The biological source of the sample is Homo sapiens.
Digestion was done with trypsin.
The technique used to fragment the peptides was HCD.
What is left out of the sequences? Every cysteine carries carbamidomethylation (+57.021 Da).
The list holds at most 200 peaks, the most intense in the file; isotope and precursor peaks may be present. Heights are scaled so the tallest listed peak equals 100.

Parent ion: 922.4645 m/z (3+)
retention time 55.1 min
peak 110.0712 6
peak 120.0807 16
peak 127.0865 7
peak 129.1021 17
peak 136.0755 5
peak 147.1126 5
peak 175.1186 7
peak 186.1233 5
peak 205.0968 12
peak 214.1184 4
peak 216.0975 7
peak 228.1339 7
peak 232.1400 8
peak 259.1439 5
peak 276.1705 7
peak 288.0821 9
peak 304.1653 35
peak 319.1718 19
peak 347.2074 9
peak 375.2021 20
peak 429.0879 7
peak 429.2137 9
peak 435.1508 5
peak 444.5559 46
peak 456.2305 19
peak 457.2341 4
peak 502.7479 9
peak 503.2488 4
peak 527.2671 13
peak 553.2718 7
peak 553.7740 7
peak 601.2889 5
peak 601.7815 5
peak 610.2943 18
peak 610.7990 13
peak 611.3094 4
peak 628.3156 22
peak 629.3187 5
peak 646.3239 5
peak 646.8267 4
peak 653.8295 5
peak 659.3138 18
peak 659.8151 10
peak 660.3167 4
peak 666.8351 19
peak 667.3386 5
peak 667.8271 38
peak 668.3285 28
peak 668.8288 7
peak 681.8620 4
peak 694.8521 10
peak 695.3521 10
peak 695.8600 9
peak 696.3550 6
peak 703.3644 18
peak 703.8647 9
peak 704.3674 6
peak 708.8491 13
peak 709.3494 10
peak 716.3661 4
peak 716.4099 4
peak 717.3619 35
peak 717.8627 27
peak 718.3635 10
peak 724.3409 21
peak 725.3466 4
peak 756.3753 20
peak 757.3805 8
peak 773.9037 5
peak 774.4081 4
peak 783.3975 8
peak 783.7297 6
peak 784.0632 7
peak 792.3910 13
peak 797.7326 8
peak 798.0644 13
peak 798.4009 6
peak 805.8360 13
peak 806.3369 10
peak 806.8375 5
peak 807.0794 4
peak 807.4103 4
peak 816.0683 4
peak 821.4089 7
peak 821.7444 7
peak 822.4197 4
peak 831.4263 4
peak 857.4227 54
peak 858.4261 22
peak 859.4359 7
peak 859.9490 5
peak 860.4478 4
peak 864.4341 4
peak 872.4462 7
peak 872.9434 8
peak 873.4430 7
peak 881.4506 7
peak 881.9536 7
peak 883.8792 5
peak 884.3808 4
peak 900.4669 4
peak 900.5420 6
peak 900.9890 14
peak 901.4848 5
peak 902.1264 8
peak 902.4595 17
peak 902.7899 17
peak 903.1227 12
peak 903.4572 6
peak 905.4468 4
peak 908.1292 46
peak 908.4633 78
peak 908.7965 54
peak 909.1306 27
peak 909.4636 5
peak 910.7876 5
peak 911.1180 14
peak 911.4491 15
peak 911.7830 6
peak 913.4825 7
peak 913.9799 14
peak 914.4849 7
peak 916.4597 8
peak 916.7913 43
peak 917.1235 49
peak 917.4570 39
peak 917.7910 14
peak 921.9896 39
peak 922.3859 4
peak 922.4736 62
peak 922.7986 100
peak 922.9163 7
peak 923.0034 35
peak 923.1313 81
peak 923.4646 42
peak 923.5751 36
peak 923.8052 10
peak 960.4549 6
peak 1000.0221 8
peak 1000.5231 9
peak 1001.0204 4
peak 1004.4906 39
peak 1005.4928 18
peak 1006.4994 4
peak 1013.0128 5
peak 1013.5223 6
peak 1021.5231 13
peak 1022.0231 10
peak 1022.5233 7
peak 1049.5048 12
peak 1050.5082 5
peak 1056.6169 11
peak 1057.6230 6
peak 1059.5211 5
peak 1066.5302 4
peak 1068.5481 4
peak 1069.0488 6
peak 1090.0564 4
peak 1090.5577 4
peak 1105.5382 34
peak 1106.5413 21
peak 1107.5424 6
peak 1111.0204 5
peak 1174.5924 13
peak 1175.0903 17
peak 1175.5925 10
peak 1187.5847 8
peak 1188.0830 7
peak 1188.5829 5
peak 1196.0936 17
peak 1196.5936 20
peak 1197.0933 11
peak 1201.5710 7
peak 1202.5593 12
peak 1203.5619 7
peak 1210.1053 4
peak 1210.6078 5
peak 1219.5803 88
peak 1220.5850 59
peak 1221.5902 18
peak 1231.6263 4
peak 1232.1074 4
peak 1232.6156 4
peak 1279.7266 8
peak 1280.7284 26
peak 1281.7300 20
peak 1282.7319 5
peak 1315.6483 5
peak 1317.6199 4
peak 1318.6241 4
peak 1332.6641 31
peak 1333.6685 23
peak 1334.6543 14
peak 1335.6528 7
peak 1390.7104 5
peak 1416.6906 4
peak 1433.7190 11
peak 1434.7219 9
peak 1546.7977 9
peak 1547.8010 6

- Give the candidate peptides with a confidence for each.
  FGVAPDHPEVK(+43.01)NVINTFTQTAHSGR
Match probability: 99%
Alternatives: -

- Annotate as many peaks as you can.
  110.0712  H immonium
120.0807  F immonium
175.1186  y1
186.1233  int NV-CO
205.0968  b2
214.1184  int NV
216.0975  int NT
228.1339  int IN
232.1400  y2
276.1705  a3
304.1653  b3
319.1718  y3
347.2074  a4
375.2021  b4
429.2137  y8^2+
456.2305  y4
457.2341  y4 isotope
502.7479  y9^2+
503.2488  y9^2+ isotope
527.2671  y5
553.2718  y10^2+
553.7740  y10^2+ isotope
601.2889  y11-H2O^2+
601.7815  y11-NH3^2+
610.2943  y11^2+
610.7990  y11^2+ isotope
628.3156  y6
629.3187  y6 isotope
659.3138  b12-NH3^2+
659.8151  b12-NH3^2+ isotope
660.3167  b12-NH3^2+ 2nd isotope
666.8351  y12^2+
667.3386  y12^2+ isotope
667.8271  b12^2+
668.3285  b12^2+ isotope
668.8288  b12^2+ 2nd isotope
708.8491  b13-NH3^2+
709.3494  b13-NH3^2+ isotope
716.3661  y13^2+
717.3619  b13^2+
717.8627  b13^2+ isotope
718.3635  b13^2+ 2nd isotope
724.3409  b7
725.3466  b7 isotope
756.3753  y7
757.3805  y7 isotope
773.9037  b14^2+
774.4081  b14^2+ isotope
821.4089  y22^3+
821.7444  y22^3+ isotope
857.4227  y8
858.4261  y8 isotope
859.4359  y8 2nd isotope
872.4462  b16-H2O^2+
872.9434  b16-NH3^2+
873.4430  y24^3+
881.4506  b16^2+
881.9536  b16^2+ isotope
916.4597  precursor-H2O^3+
916.7913  precursor-NH3^3+
917.1235  precursor-NH3^3+ isotope
917.4570  precursor-NH3^3+ 2nd isotope
917.7910  precursor-NH3^3+ 3rd isotope
1004.4906  y9
1005.4928  y9 isotope
1006.4994  y9 2nd isotope
1013.0128  y18-NH3^2+
1013.5223  y18-NH3^2+ isotope
1021.5231  y18^2+
1022.0231  y18^2+ isotope
1022.5233  y18^2+ 2nd isotope
1049.5048  b10
1050.5082  b10 isotope
1090.0564  y19^2+
1090.5577  y19^2+ isotope
1105.5382  y10
1106.5413  y10 isotope
1107.5424  y10 2nd isotope
1187.5847  y21-NH3^2+
1188.0830  y21-NH3^2+ isotope
1188.5829  y21-NH3^2+ 2nd isotope
1196.0936  y21^2+
1196.5936  y21^2+ isotope
1197.0933  y21^2+ 2nd isotope
1201.5710  y11-H2O
1202.5593  y11-NH3
1203.5619  y11-NH3 isotope
1219.5803  y11
1220.5850  y11 isotope
1221.5902  y11 2nd isotope
1315.6483  y12-NH3
1317.6199  b12-NH3
1318.6241  b12-NH3 isotope
1332.6641  y12
1333.6685  y12 isotope
1334.6543  b12
1335.6528  b12 isotope
1416.6906  b13-NH3
1433.7190  b13
1434.7219  b13 isotope
1546.7977  b14
1547.8010  b14 isotope